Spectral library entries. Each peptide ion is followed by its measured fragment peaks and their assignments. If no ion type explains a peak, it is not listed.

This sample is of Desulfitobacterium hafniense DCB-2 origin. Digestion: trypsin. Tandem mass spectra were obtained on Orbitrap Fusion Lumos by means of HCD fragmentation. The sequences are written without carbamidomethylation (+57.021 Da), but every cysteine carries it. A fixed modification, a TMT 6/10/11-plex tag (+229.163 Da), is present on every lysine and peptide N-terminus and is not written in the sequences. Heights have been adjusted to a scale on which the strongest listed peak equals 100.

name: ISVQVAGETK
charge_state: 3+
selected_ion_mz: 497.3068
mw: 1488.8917
mass_to_charge: [101.0715, 102.0555, 230.1714, 315.2611, 343.2563, 376.2781, 412.2783, 430.2889, 477.3264, 501.3627, 511.3473, 529.3576, 606.3694, 629.4224, 645.3835, 657.4166, 663.3909, 734.4279, 756.4825]
I: [13, 6, 82, 33, 62, 50, 9, 40, 39, 12, 8, 55, 8, 12, 12, 100, 50, 21, 18]
label: ["imm(Q)", "imm(E)", "intact tag", "a1", "b1", "y1", "b2-H2O", "b2", "y2", "a3", "b3-H2O", "b3", "y3", "a4", "y4-H2O", "b4", "y4", "y5", "b5"]
Confidence: 99%

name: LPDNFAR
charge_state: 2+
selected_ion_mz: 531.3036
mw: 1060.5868
mass_to_charge: [112.0874, 120.0813, 158.0931, 175.1197, 213.0879, 229.1306, 230.1712, 234.1248, 246.1572, 262.1199, 315.2609, 327.1314, 333.1573, 343.2560, 376.2000, 393.2261, 474.2003, 490.2431, 507.2696, 522.2974, 545.2377, 555.3368, 605.2701, 622.2966, 641.3846, 669.3800, 702.3232, 719.3497, 788.4531, 816.4488, 859.4901, 887.4902]
I: [4, 34, 14, 55, 9, 10, 100, 8, 5, 6, 41, 23, 3, 57, 4, 4, 8, 12, 79, 3, 5, 45, 4, 5, 4, 55, 14, 74, 14, 18, 3, 4]
label: ["imm(R-NH3)", "imm(F)", "y1-NH3", "y1", "internal PD", "y2-NH3", "intact tag", "internal NF-CO", "y2", "internal NF", "a1", "internal PDN", "internal NFA", "b1", "y3-NH3", "y3", "internal PDNF", "y4-NH3", "y4", "prec-H2O^2+", "internal PDNFA", "b3", "y5-NH3", "y5", "a4", "b4", "y6-NH3", "y6", "a5", "b5", "a6", "b6"]
Confidence: 99%

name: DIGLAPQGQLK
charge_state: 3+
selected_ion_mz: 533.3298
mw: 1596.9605
mass_to_charge: [101.0715, 141.1031, 169.0981, 186.0884, 198.1248, 226.1199, 230.1715, 283.1418, 314.1478, 345.1995, 359.2514, 376.2784, 411.2012, 430.2892, 441.7690, 450.2821, 458.2844, 487.3112, 489.3631, 515.3061, 599.4116, 600.3957, 617.4224, 628.3907, 657.4177, 671.4331, 674.4440, 699.4280, 785.4771, 802.5032, 882.5315, 899.5562, 924.5406, 981.5620]
I: [2, 1, 1, 6, 10, 32, 15, 12, 2, 19, 1, 59, 6, 7, 7, 8, 12, 2, 46, 68, 1, 43, 12, 100, 8, 15, 59, 95, 16, 10, 1, 5, 2, 1]
label: ["imm(Q)", "internal AP-CO", "internal AP", "internal QG", "internal PQ-CO", "internal PQ", "intact tag", "internal PQG", "internal QGQ", "b1", "y1-NH3", "y1", "internal PQGQ", "a2", "y6-NH3^2+", "y6^2+", "b2", "a3", "y2", "b3", "y3-H2O", "y3-NH3", "y3", "b4", "y4-NH3", "a5", "y4", "b5", "y5-NH3", "y5", "y6-NH3", "y6", "b7", "b8"]
Confidence: 99%

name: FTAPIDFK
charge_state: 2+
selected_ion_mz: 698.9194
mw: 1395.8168
mass_to_charge: [120.0812, 183.1499, 211.1449, 230.1710, 326.1724, 349.2455, 376.2776, 377.2405, 397.2101, 450.2937, 460.2783, 473.2415, 478.2888, 521.3313, 523.3469, 531.3156, 549.3263, 638.3743, 646.3793, 689.9136, 731.4693, 751.4583, 759.4636, 830.5019, 848.5120, 856.4796, 874.4915, 919.5494, 993.5657, 1002.5859, 1020.5971, 1021.5599]
I: [3, 6, 3, 100, 15, 25, 24, 42, 2, 12, 7, 3, 55, 19, 89, 9, 49, 27, 5, 3, 5, 6, 8, 2, 77, 2, 44, 20, 2, 2, 24, 4]
label: ["imm(F)", "internal PI-CO", "internal PI", "intact tag", "internal PID", "a1", "y1", "b1", "internal APID", "a2", "y6^2+", "internal PIDF", "b2", "a3", "y2", "b3-H2O", "b3", "y3", "b4", "prec-H2O^2+", "a5", "y4", "b5", "y5-H2O", "y5", "b6-H2O", "b6", "y6", "a7", "y7-H2O", "y7", "b7"]
Confidence: 99%

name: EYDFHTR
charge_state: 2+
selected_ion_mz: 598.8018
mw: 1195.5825
mass_to_charge: [110.0717, 120.0812, 136.0763, 158.0930, 175.1197, 230.1711, 239.1144, 257.1406, 259.1407, 276.1681, 285.1358, 331.2190, 359.2144, 396.2008, 413.2272, 502.7400, 522.2778, 560.2962, 637.3061, 756.3797, 784.3749, 838.3882, 893.4387, 921.4344]
I: [46, 12, 5, 9, 38, 42, 7, 5, 7, 9, 21, 8, 18, 12, 5, 4, 9, 52, 100, 10, 44, 16, 7, 6]
label: ["imm(H)", "imm(F)", "imm(Y)", "y1-NH3", "y1", "intact tag", "internal HT", "internal FH-CO", "y2-NH3", "y2", "internal FH", "a1", "b1", "y3-NH3", "y3", "b6-H2O^2+", "b2", "y4", "b3", "a4", "b4", "y6", "a5", "b5"]
Confidence: 99%

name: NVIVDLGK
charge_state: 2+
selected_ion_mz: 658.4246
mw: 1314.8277
mass_to_charge: [185.1655, 213.1605, 230.1710, 316.2197, 328.1879, 344.2148, 376.2775, 415.2887, 433.2994, 443.2839, 528.3733, 539.3424, 546.3840, 556.3685, 627.4421, 644.3870, 649.4202, 649.9114, 655.4371, 661.4114, 753.4380, 760.4800, 770.4643, 855.5549, 873.5645, 883.5492, 940.5703, 972.6332]
I: [3, 4, 98, 19, 3, 99, 20, 53, 42, 92, 12, 2, 76, 73, 5, 2, 2, 12, 30, 47, 6, 53, 100, 5, 46, 24, 8, 20]
label: ["internal VI-CO", "internal VI", "intact tag", "a1", "internal IVD", "b1", "y1", "a2", "y2", "b2", "a3", "b3-NH3", "y3", "b3", "a4", "y4-NH3", "prec-H2O^2+", "prec-NH3^2+", "b4", "y4", "b5-NH3", "y5", "b5", "y6-H2O", "y6", "b6", "b7", "y7"]
Confidence: 99%